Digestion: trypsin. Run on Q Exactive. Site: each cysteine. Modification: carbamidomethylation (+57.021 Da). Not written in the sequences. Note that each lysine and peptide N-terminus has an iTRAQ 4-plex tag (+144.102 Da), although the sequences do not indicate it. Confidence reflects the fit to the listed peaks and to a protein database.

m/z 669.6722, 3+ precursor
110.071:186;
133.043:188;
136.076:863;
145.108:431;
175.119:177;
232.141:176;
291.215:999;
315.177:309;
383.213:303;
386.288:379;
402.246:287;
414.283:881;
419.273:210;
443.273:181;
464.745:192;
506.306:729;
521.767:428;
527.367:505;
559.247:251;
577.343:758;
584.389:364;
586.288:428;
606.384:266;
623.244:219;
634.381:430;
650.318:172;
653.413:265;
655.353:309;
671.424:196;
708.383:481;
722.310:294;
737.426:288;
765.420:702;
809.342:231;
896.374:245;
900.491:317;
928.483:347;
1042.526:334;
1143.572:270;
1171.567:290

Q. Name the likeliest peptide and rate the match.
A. RFSVMYNEQMASQK
Conf.: 99%

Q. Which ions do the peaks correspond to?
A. [(291.215, "y1"), (419.273, "y2"), (506.306, "y3"), (577.343, "y4"), (708.383, "y5"), (634.381, "b4"), (765.420, "b5"), (383.213, "b5^2"), (928.483, "b6"), (464.745, "b6^2"), (1042.526, "b7"), (521.767, "b7^2"), (1171.567, "b8"), (586.288, "b8^2"), (650.318, "b9^2"), (402.246, "y2-NH3"), (606.384, "a4"), (737.426, "a5"), (900.491, "a6"), (1143.572, "a8"), (136.076, "Imm-Y"), (145.108, "intact tag")]

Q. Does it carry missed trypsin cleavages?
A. missed=1; after R1.